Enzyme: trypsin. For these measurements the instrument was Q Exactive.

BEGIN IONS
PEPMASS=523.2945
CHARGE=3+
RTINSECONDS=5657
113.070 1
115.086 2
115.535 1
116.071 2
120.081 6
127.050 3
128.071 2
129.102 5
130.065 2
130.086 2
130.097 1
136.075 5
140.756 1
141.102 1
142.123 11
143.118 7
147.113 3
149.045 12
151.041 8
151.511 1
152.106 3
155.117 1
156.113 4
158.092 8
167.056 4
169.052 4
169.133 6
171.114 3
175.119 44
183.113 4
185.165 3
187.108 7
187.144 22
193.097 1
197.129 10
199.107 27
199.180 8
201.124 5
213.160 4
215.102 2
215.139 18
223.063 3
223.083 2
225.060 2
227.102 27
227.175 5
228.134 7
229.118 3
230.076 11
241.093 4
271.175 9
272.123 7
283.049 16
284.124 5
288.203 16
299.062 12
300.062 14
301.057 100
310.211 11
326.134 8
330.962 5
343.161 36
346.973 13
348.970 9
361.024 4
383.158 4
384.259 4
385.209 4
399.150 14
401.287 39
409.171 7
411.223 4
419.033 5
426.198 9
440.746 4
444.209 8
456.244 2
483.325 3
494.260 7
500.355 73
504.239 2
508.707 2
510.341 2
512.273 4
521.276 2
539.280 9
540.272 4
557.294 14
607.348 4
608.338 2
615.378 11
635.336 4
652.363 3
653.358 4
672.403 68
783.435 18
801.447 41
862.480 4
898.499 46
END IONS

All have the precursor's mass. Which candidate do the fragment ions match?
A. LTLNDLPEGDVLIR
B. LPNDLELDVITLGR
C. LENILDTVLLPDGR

A, i.e. LTLNDLPEGDVLIR. In terms of matched b and y ions, the counts are 10 for A, 1 for B and 3 for C.

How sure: very strong, 99%
Fragment matches:
175.119  y1
288.203  y2
401.287  y3
500.355  y4
615.378  y5
672.403  y6
801.447  y7
898.499  y8
215.139  b2
557.294  b5
158.092  y1-NH3
271.175  y2-NH3
384.259  y3-NH3
483.325  y4-NH3
783.435  y7-H2O
440.746  y8-H2O²⁺
197.129  b2-H2O
310.211  b3-H2O
539.280  b5-H2O
540.272  b5-NH3
652.363  b6-H2O
187.144  a2
185.165  VL-CO internal
187.108  DV-CO internal
199.107  PE-CO internal
199.180  LI-CO internal
201.124  DL-CO internal
213.160  VL internal
215.102  DV internal
227.102  PE internal
227.175  LI internal
228.134  LN internal
229.118  DL internal
230.076  ND internal
272.123  GDV internal
284.124  PEG internal
343.161  LND internal
385.209  GDVL internal
399.150  PEGD internal
444.209  TLND internal
456.244  LNDL internal